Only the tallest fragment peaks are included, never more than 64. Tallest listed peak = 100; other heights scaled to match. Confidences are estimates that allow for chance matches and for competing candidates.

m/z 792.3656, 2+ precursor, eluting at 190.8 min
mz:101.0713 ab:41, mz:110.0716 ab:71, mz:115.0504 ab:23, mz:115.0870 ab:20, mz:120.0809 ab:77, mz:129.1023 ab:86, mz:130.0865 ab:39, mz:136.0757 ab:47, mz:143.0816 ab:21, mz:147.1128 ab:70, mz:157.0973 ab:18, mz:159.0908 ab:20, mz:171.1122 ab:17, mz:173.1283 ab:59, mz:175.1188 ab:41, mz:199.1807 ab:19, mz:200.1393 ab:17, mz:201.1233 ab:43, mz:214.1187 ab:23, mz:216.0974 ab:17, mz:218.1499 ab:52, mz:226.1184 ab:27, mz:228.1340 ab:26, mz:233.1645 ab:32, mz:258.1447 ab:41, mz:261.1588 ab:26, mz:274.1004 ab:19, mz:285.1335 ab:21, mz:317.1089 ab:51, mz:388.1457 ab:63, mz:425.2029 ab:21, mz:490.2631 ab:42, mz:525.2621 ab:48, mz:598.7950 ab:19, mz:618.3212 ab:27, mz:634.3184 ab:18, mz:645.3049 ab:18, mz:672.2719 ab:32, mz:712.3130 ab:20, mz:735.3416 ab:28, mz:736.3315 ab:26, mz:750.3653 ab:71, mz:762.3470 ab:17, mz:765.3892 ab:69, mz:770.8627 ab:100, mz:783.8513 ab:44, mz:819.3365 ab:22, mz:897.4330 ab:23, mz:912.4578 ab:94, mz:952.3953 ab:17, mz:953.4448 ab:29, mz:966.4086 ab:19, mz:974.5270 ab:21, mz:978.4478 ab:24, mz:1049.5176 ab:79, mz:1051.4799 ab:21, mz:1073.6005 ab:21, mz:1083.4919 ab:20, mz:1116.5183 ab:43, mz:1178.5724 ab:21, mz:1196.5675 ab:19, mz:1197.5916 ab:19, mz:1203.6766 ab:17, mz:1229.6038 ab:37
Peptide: (carb)-ASDAFHFFQSGQAK (99%)
Mods: carbamylation on the N-terminus | Elemental formula: C71H98N20O22 | Monoisotopic mass: 1582.7165 Da | Precursor mass error: +0.1 ppm | Species: Homo sapiens | Residues whose order the peaks leave open: S2-D3, S10-Q12
Annotated peaks: 101.0713 (immonium Q) | 110.0716 (immonium H) | 115.0504 (b1) | 120.0809 (immonium F) | 129.1023 (y1-H2O) | 130.0865 (y1-NH3) | 147.1128 (y1) | 200.1393 (y2-H2O) | 201.1233 (y2-NH3) | 216.0974 (internal-QS) | 218.1499 (y2) | 285.1335 (internal-FH) | 317.1089 (b3) | 388.1457 (b4) | 490.2631 (y5) | 525.2621 (y9 2+) | 598.7950 (y10 2+) | 618.3212 (y6) | 634.3184 (y11 2+) | 672.2719 (b6) | 735.3416 (y13 2+) | 765.3892 (y7) | 783.8513 (p-NH3 2+) | 819.3365 (b7) | 912.4578 (y8) | 966.4086 (b8) | 1049.5176 (y9) | 1178.5724 (y10-H2O)

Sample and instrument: This sample is of Homo sapiens origin. Conditions of this sample: material: cell line; strain: SNU119. Proteins were subjected to digestion with trypsin. MS/MS fragmentation: HCD.